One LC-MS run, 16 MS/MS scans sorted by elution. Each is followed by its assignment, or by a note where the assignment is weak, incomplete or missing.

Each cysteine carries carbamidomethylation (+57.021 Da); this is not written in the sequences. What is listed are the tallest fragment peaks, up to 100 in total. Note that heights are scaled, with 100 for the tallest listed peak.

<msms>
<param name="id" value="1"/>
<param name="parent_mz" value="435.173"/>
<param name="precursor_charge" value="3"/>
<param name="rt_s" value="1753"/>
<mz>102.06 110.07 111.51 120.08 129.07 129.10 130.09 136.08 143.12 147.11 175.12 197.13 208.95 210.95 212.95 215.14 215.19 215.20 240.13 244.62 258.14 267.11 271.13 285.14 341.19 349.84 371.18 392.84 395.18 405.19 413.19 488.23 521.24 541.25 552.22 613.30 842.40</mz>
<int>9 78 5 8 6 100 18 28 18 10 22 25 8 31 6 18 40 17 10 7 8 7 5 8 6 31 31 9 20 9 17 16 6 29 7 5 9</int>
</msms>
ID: no peptide assigned

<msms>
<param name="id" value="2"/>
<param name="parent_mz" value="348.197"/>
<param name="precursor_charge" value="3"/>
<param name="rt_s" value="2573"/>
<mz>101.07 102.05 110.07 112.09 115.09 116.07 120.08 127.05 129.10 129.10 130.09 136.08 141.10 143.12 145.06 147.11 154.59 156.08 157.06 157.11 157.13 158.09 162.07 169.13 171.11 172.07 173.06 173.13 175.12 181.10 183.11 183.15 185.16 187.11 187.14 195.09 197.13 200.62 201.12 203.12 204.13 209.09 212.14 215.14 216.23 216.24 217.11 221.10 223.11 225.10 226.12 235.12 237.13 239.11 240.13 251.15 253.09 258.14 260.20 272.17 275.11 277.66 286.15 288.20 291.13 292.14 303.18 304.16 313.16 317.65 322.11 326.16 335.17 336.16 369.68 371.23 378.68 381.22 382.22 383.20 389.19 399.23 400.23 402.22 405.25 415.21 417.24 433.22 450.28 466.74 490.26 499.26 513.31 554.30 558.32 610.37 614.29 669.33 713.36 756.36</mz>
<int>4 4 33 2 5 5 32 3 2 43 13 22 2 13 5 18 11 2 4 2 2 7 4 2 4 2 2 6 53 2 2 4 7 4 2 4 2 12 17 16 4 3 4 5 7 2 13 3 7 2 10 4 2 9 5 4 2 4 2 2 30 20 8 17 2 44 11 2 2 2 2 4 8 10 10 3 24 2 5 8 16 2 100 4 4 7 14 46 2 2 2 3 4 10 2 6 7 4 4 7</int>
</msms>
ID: HTPPPLPQR
Probability correct: 0.95
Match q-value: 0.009
Peaks accounted for:
* 101.07 = imm. Q
* 110.07 = imm. H
* 112.09 = imm. R-17
* 157.11 = y1-18
* 158.09 = y1-17
* 175.12 = y1
* 200.62 = y3^2+
* 217.11 = b4^2+
* 221.10 = b2-18
* 239.11 = b2
* 286.15 = y2-17
* 303.18 = y2
* 336.16 = b3
* 382.22 = y3-18
* 383.20 = y3-17
* 400.23 = y3
* 405.25 = int. PPPL
* 415.21 = b4-18
* 433.22 = b4
* 513.31 = y4
* 610.37 = y5

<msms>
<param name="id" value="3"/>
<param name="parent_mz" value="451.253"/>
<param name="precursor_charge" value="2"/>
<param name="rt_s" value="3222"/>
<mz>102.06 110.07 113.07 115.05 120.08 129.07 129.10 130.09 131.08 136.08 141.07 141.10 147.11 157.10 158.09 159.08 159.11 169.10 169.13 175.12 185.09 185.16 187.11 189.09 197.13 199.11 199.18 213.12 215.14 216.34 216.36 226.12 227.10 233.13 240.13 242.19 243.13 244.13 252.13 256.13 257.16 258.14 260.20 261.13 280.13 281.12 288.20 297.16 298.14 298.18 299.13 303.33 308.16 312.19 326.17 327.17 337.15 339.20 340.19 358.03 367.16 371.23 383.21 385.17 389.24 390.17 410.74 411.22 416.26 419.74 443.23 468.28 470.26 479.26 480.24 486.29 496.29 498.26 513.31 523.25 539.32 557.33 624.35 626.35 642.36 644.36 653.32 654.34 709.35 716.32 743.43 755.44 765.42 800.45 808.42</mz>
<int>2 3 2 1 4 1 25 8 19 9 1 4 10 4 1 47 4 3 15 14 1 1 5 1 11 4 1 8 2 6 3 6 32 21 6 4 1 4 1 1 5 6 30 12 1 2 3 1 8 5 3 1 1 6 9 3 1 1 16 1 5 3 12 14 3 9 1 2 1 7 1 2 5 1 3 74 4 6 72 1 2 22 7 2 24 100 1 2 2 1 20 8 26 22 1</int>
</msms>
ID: KESAPEIK
Probability correct: 0.95
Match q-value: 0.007
Peaks accounted for:
* 102.06 = imm. E
* 129.10 = y1-18
* 130.09 = y1-17
* 147.11 = y1
* 240.13 = b2-18
* 242.19 = y2-18
* 256.13 = int. SAP
* 258.14 = b2
* 260.20 = y2
* 280.13 = int. APE-18
* 298.14 = int. APE
* 327.17 = b3-18
* 340.19 = int. PEI
* 371.23 = y3-18
* 385.17 = int. ESAP
* 389.24 = y3
* 411.22 = int. APEI
* 468.28 = y4-18
* 486.29 = y4
* 539.32 = y5-18
* 557.33 = y5
* 626.35 = y6-18
* 644.36 = y6

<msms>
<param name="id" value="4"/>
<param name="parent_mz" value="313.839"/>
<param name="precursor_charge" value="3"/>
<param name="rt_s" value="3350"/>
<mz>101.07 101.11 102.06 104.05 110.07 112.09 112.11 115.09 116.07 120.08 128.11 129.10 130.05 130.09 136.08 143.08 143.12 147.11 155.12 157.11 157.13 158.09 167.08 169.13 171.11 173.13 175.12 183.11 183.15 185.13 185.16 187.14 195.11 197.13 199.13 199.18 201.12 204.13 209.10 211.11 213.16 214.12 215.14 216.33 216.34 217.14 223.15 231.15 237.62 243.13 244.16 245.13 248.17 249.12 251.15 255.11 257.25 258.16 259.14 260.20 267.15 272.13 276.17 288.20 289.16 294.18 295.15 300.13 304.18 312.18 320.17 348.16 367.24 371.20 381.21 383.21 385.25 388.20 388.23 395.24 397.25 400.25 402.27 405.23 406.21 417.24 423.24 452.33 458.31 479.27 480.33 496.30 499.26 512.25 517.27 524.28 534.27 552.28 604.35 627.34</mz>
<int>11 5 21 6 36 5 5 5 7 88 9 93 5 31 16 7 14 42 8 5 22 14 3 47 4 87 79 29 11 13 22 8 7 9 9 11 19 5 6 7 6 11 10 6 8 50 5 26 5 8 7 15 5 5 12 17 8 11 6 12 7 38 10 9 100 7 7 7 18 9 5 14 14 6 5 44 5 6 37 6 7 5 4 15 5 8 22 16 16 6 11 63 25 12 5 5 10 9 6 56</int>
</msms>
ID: KFFEVNR
Probability correct: 0.95
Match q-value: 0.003
Peaks accounted for:
* 101.11 = a1
* 102.06 = imm. E
* 112.09 = imm. R-17
* 120.08 = imm. F
* 157.11 = y1-18
* 158.09 = y1-17
* 175.12 = y1
* 248.17 = a2
* 258.16 = b2-18
* 259.14 = y4^2+
* 272.13 = y2-17
* 276.17 = b2
* 289.16 = y2
* 371.20 = y3-17
* 388.23 = y3
* 395.24 = a3
* 405.23 = b3-18
* 406.21 = y6^2+
* 423.24 = b3
* 499.26 = y4-18
* 517.27 = y4
* 524.28 = a4
* 534.27 = b4-18
* 552.28 = b4

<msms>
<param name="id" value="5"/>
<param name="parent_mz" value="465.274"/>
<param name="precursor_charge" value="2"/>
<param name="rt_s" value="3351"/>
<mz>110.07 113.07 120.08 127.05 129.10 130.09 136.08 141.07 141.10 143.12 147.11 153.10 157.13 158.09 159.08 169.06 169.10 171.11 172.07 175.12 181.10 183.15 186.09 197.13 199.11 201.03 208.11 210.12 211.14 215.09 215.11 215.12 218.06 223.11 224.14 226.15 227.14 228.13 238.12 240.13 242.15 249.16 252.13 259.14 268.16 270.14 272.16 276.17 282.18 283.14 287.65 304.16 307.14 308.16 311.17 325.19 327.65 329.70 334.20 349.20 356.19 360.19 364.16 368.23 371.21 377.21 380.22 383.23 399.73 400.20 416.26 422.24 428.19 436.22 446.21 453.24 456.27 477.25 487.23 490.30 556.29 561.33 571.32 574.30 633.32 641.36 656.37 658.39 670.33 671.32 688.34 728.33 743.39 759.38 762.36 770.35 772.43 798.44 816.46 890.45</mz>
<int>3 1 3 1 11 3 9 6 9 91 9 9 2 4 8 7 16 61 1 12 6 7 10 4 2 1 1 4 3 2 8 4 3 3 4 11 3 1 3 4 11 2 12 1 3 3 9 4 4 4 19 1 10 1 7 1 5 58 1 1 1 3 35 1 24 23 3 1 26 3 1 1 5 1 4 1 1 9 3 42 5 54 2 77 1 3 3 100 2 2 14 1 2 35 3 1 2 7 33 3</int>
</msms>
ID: IGTPAITTR
Probability correct: 0.98
Peaks accounted for:
* 141.07 = int. GT-18
* 141.10 = int. PA-28
* 143.12 = a2
* 153.10 = b2-18
* 158.09 = y1-17
* 159.08 = int. GT
* 169.10 = int. PA
* 171.11 = b2
* 175.12 = y1
* 181.10 = int. TP-18
* 199.11 = int. TP
* 252.13 = int. TPA-18
* 259.14 = y2-17
* 270.14 = int. TPA
* 272.16 = b3
* 276.17 = y2
* 282.18 = int. PAI
* 329.70 = y6^2+
* 360.19 = y3-17
* 371.21 = y7-18^2+
* 377.21 = y3
* 380.22 = y7^2+
* 383.23 = int. TPAI
* 399.73 = y8-18^2+
* 422.24 = b5-18
* 456.27 = p-18^2+
* 490.30 = y4
* 561.33 = y5
* 641.36 = y6-17
* 658.39 = y6
* 798.44 = y8-18
* 816.46 = y8

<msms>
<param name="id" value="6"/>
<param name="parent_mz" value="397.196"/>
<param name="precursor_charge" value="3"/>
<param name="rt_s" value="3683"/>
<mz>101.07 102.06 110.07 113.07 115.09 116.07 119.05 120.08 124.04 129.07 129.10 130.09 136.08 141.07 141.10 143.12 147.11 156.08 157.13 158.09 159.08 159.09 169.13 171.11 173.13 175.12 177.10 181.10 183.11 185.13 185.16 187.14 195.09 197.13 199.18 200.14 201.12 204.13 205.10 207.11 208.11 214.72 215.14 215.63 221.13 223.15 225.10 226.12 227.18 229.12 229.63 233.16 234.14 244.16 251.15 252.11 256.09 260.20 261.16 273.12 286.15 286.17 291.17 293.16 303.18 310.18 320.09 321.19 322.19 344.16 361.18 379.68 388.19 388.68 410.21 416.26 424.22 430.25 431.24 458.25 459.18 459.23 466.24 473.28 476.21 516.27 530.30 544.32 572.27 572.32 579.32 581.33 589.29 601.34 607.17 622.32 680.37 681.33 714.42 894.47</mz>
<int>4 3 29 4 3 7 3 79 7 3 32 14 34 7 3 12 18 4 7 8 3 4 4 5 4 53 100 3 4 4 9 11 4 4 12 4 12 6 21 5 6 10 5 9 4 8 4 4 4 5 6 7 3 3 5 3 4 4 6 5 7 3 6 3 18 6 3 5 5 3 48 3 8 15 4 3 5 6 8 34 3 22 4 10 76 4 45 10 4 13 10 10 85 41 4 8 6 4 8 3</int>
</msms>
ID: not identified

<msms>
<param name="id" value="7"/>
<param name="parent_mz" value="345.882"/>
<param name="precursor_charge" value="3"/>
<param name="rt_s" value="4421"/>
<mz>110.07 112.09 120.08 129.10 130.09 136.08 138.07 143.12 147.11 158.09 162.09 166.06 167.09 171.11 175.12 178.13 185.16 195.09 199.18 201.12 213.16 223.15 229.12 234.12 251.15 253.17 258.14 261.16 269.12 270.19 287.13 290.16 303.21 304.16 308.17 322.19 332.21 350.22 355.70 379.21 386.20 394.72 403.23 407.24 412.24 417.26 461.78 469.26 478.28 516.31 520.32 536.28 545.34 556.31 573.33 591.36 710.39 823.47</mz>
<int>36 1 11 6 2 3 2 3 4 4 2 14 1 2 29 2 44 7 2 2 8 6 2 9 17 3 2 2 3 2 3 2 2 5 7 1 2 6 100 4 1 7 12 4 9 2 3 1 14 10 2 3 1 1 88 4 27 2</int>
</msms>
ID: LVIHGLVER
Probability correct: 0.90
Peaks accounted for:
* 110.07 = imm. H
* 112.09 = imm. R-17
* 143.12 = int. GL-28
* 158.09 = y1-17
* 167.09 = int. HG-28
* 171.11 = int. GL
* 175.12 = y1
* 185.16 = a2
* 195.09 = int. HG
* 201.12 = int. VE-28
* 213.16 = b2
* 223.15 = int. IH-28
* 229.12 = int. VE
* 251.15 = int. IH
* 287.13 = y2-17
* 304.16 = y2
* 308.17 = int. IHG
* 350.22 = int. VIH
* 355.70 = y6^2+
* 386.20 = y3-17
* 403.23 = y3
* 407.24 = int. VIHG
* 412.24 = y7^2+
* 461.78 = y8^2+
* 516.31 = y4
* 520.32 = b5
* 556.31 = y5-17
* 573.33 = y5
* 710.39 = y6
* 823.47 = y7

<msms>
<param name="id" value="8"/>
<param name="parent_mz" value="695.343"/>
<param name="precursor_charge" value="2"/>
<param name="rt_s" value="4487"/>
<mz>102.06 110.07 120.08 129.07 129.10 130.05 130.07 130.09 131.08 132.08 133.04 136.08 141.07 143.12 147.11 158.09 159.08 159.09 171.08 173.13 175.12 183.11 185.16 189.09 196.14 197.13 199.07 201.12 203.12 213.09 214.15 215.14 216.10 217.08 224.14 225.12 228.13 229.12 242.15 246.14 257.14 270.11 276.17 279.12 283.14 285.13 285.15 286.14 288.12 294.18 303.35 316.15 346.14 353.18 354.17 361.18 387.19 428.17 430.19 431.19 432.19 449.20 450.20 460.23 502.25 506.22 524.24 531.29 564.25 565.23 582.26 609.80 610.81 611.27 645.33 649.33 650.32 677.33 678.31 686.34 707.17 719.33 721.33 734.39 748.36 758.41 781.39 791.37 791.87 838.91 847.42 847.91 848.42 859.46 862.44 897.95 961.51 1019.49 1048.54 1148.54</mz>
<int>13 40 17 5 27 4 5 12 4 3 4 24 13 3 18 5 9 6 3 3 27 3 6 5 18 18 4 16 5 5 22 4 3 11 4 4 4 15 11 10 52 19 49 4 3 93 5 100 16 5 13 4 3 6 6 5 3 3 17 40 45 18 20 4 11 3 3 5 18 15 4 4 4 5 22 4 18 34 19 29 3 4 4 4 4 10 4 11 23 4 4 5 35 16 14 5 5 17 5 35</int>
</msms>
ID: QIECTINGLGER
Probability correct: 0.95
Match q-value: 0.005
Peaks accounted for:
* 102.06 = imm. E
* 133.04 = imm. C(cam)
* 158.09 = y1-17
* 175.12 = y1
* 214.15 = a2
* 224.14 = b2-18
* 225.12 = b2-17
* 242.15 = b2
* 353.18 = b3-18
* 354.17 = b3-17
* 361.18 = y3
* 531.29 = y5
* 645.33 = y6
* 686.34 = p-18^2+
* 758.41 = y7
* 859.46 = y8
* 1019.49 = y9
* 1148.54 = y10

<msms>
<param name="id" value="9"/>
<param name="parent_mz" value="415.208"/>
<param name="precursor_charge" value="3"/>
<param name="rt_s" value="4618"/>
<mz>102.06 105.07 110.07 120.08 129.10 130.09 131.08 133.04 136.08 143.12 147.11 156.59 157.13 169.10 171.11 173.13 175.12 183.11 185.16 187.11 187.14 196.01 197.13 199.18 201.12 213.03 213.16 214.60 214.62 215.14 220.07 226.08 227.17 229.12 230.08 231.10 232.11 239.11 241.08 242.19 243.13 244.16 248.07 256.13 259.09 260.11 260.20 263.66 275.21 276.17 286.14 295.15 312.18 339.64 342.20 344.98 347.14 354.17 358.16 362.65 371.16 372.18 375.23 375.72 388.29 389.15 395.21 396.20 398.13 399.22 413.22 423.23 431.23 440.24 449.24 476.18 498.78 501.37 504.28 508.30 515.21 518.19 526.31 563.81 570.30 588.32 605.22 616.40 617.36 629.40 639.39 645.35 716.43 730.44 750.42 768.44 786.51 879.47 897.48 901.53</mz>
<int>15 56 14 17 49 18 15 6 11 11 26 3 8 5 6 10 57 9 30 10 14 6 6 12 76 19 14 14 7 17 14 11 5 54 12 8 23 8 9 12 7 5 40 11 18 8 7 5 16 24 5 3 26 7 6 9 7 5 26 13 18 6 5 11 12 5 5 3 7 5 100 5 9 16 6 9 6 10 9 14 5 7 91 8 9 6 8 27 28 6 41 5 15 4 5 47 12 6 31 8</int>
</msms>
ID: METNELKHGGK
Probability correct: 0.75
Peaks accounted for:
* 102.06 = imm. E
* 110.07 = imm. H
* 129.10 = y1-18
* 130.09 = y1-17
* 131.08 = y3^2+
* 147.11 = y1
* 187.11 = y2-17
* 263.66 = y5^2+
* 375.72 = y7-18^2+
* 476.18 = b4
* 526.31 = y5
* 605.22 = b5
* 639.39 = y6
* 750.42 = y7-18
* 768.44 = y7

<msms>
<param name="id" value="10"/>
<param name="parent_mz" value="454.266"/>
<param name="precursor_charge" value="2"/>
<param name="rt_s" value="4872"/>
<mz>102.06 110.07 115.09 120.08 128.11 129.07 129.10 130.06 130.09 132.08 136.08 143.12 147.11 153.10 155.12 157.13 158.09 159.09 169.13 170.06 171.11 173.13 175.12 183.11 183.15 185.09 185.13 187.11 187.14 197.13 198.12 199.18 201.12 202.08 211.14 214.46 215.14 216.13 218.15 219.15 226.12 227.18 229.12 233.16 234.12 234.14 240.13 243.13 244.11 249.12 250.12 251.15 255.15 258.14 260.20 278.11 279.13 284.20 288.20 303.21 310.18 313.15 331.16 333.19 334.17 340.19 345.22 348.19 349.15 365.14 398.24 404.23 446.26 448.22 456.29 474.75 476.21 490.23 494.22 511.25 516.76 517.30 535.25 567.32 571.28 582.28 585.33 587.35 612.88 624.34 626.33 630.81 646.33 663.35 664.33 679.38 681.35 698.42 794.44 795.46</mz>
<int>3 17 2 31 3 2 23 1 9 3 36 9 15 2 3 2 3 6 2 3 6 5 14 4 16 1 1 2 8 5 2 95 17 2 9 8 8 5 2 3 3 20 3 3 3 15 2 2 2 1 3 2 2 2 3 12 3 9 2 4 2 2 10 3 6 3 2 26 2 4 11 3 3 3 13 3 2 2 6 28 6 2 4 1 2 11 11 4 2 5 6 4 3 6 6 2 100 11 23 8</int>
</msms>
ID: LLGLYNSK
Probability correct: 0.50
Other candidates: IIGLYNSK, probability 0.50
Peaks accounted for for the leading candidate:
* 129.10 = y1-18
* 130.09 = y1-17
* 136.08 = imm. Y
* 143.12 = int. LG-28
* 147.11 = y1
* 171.11 = int. LG
* 199.18 = a2
* 202.08 = int. NS
* 216.13 = y2-18
* 227.18 = b2
* 234.14 = y2
* 250.12 = int. YN-28
* 278.11 = int. YN
* 284.20 = b3
* 331.16 = y3-17
* 334.17 = int. GLY
* 348.19 = y3
* 365.14 = int. YNS
* 448.22 = int. GLYN
* 494.22 = y4-17
* 511.25 = y4
* 624.34 = y5
* 663.35 = y6-18
* 664.33 = y6-17
* 681.35 = y6
* 794.44 = y7

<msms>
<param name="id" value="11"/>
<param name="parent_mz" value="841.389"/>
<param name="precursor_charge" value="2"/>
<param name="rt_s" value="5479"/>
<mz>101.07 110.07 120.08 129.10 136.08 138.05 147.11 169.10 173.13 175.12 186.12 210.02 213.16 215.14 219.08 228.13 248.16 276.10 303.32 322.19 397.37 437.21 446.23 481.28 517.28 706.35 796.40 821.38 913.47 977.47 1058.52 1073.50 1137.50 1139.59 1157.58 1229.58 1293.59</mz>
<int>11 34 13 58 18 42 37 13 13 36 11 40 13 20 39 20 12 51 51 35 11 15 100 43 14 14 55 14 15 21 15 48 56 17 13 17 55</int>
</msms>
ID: AM[Oxidation]GLGVCGVDM[Oxidation]IPSSR
Probability correct: 0.98
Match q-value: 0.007
Peaks accounted for:
* 175.12 = y1
* 219.08 = b2
* 228.13 = int. GLG
* 276.10 = b3
* 446.23 = y4
* 481.28 = b6-64
* 706.35 = y6
* 821.38 = y7
* 913.47 = y9-64
* 977.47 = y9
* 1073.50 = y10-64
* 1137.50 = y10
* 1229.58 = y12-64
* 1293.59 = y12

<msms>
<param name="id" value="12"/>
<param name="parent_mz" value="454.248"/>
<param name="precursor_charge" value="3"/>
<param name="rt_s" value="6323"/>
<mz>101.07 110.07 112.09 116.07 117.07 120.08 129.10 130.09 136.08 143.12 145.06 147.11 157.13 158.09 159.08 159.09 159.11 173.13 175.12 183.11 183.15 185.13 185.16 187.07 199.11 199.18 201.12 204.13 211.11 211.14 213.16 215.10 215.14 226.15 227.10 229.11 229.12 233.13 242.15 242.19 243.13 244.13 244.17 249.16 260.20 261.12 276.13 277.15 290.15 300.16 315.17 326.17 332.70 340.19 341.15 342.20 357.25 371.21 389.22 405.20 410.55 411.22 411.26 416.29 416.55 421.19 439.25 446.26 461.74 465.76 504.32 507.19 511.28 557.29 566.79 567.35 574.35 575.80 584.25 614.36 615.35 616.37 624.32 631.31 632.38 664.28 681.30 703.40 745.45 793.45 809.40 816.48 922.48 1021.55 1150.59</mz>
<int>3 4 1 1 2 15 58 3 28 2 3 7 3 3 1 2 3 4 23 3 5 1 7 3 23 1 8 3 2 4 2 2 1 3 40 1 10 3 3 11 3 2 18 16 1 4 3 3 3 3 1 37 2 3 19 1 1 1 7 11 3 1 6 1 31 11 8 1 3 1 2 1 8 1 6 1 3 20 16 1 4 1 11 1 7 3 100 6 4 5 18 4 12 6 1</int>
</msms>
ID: IPEVETRFVDR
Probability correct: 0.85
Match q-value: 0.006
Peaks accounted for:
* 112.09 = imm. R-17
* 120.08 = imm. F
* 158.09 = y1-17
* 175.12 = y1
* 183.15 = a2
* 211.14 = b2
* 290.15 = y2
* 340.19 = b3
* 371.21 = y3-18
* 389.22 = y3
* 411.26 = a4
* 416.55 = y10^3+
* 439.25 = b4
* 461.74 = y7^2+
* 511.28 = y8^2+
* 566.79 = y9-18^2+
* 575.80 = y9^2+
* 624.32 = y10^2+
* 793.45 = y6
* 922.48 = y7
* 1021.55 = y8
* 1150.59 = y9

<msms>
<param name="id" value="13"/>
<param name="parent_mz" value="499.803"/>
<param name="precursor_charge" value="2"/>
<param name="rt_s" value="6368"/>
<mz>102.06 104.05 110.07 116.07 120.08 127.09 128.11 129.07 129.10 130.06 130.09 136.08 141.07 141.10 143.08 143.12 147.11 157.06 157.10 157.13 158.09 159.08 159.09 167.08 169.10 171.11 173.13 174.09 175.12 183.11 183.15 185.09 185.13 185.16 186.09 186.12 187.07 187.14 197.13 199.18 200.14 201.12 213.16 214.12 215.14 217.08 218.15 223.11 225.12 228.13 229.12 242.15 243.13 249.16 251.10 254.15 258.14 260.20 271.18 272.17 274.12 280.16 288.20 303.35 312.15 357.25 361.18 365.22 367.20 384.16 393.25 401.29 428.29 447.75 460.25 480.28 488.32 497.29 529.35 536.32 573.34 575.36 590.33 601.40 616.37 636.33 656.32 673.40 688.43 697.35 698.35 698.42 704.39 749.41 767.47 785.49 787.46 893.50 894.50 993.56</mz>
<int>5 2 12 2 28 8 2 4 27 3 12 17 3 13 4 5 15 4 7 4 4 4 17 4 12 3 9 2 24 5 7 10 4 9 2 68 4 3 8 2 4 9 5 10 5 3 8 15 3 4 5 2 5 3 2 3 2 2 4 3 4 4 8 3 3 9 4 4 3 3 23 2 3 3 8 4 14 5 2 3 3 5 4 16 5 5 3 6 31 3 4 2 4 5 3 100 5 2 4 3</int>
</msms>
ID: NVPSISIIR
Probability correct: 0.50
Other candidates: NVPSISLIR, probability 0.50
Peaks accounted for for the leading candidate:
* 158.09 = y1-17
* 175.12 = y1
* 186.12 = a2
* 214.12 = b2
* 271.18 = y2-17
* 288.20 = y2
* 393.25 = y7^2+
* 401.29 = y3
* 488.32 = y4
* 601.40 = y5
* 688.43 = y6
* 767.47 = y7-18
* 785.49 = y7

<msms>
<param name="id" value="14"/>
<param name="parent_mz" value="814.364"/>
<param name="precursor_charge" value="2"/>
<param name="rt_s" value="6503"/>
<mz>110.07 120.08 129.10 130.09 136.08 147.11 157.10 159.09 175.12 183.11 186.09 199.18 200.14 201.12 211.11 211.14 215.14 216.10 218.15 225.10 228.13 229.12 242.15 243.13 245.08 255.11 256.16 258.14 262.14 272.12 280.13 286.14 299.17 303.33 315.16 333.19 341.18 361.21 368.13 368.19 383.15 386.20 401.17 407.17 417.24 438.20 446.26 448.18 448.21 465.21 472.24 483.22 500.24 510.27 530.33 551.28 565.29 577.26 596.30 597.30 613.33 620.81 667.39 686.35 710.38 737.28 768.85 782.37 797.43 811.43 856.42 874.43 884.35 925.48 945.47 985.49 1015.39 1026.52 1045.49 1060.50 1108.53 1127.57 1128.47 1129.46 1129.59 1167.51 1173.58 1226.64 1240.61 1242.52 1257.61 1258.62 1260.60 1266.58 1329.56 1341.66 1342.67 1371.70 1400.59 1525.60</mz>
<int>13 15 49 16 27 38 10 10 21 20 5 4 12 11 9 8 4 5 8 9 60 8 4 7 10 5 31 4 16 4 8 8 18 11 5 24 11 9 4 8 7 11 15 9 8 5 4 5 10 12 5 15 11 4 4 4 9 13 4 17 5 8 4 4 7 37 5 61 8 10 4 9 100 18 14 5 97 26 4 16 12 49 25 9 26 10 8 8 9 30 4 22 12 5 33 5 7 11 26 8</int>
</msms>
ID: LNASNLM[Oxidation]FCEDAAR
Probability correct: 0.90
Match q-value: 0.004
Peaks accounted for:
* 120.08 = imm. F
* 175.12 = y1
* 200.14 = a2
* 211.11 = b2-17
* 228.13 = b2
* 299.17 = b3
* 315.16 = int. SNL
* 368.19 = b4-18
* 386.20 = b4
* 483.22 = b5-17
* 500.24 = b5
* 596.30 = b6-17
* 613.33 = b6
* 782.37 = p-64^2+
* 1015.39 = y8
* 1128.47 = y9
* 1242.52 = y10
* 1329.56 = y11
* 1400.59 = y12

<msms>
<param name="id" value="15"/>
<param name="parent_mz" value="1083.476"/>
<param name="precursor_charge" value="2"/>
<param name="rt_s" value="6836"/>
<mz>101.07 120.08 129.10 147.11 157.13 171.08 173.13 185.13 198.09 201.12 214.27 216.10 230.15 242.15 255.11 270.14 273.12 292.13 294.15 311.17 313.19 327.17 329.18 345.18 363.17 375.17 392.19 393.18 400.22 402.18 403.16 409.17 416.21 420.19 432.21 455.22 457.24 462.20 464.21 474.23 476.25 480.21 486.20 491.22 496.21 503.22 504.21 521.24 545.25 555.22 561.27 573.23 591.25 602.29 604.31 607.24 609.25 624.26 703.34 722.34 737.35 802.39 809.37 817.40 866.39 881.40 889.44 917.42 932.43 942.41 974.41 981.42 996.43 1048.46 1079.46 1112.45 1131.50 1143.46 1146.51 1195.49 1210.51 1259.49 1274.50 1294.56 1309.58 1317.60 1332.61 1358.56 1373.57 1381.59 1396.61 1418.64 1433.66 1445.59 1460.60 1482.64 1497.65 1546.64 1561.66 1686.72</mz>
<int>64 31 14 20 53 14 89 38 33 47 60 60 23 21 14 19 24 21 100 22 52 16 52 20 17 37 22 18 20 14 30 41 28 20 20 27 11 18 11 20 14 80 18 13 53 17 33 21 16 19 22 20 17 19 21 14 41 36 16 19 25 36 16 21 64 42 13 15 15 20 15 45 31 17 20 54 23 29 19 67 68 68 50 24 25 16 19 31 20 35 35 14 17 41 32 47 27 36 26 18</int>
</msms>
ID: AIQSGFTSVM[Oxidation]M[Oxidation]DGSLESDMK
Probability correct: 0.99
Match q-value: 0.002
Peaks accounted for:
* 101.07 = imm. Q
* 120.08 = imm. F
* 129.10 = y1-18
* 147.11 = y1
* 157.13 = a2
* 185.13 = b2
* 255.11 = int. QSG-18
* 273.12 = int. QSG
* 292.13 = int. SGF
* 311.17 = int. IQS-18
* 313.19 = b3
* 329.18 = int. IQS
* 375.17 = y3-18
* 393.18 = y3
* 400.22 = b4
* 420.19 = int. QSGF
* 457.24 = b5
* 462.20 = y4-18
* 480.21 = y4
* 591.25 = y5-18
* 604.31 = b6
* 609.25 = y5
* 722.34 = y6
* 809.37 = y7
* 866.39 = y8
* 981.42 = y9
* 1686.72 = b16

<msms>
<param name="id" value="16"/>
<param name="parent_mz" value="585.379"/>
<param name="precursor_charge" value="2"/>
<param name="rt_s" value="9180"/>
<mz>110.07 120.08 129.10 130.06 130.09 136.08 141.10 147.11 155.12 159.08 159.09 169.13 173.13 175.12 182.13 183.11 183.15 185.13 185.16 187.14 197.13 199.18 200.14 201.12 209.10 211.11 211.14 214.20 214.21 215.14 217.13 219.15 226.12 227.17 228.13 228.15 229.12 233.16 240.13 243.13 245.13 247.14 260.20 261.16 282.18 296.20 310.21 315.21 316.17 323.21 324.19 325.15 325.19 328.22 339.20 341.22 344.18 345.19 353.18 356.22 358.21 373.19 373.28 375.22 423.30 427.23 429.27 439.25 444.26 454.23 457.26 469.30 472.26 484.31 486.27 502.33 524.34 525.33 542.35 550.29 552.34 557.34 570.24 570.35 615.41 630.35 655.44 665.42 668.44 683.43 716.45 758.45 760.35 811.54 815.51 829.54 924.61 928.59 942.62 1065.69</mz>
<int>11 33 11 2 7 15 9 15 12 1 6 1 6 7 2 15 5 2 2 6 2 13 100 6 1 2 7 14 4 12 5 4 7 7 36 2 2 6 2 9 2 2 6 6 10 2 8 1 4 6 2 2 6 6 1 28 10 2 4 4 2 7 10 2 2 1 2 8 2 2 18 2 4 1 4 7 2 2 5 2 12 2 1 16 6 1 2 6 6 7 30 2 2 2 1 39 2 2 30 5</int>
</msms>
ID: NLLLTLELLK
Probability correct: 0.99
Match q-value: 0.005
Peaks accounted for:
* 129.10 = y1-18
* 130.09 = y1-17
* 147.11 = y1
* 187.14 = int. LT-28
* 197.13 = int. LT-18
* 199.18 = int. LL-28
* 200.14 = a2
* 211.11 = b2-17
* 215.14 = int. LT
* 227.17 = int. LL
* 228.13 = b2
* 243.13 = int. LE
* 260.20 = y2
* 310.21 = int. LLT-18
* 323.21 = b3-18
* 324.19 = b3-17
* 328.22 = int. LLT
* 341.22 = b3
* 344.18 = int. TLE
* 356.22 = int. LEL
* 373.28 = y3
* 457.26 = int. LTLE
* 469.30 = int. LELL
* 484.31 = y4-18
* 502.33 = y4
* 615.41 = y5
* 716.45 = y6
* 811.54 = y7-18
* 829.54 = y7
* 924.61 = y8-18
* 942.62 = y8

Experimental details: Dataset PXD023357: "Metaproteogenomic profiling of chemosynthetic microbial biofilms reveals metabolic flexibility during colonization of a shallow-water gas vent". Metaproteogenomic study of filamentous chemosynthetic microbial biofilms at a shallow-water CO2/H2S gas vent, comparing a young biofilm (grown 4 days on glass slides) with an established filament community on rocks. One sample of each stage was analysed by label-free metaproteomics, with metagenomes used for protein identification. Sample conditions: organism: microbial mat metagenome (Epsilon- and Gammaproteobacteria); material: filamentous microbial biofilm; setting: shallow-water marine gas vent, about 3 m depth; extract: total protein, Laemmli buffer and urea, in-gel trypsin digest; method: label-free nanoLC-MS/MS, C18, Q Exactive HF, data-dependent acquisition. The enzyme used for digestion was trypsin.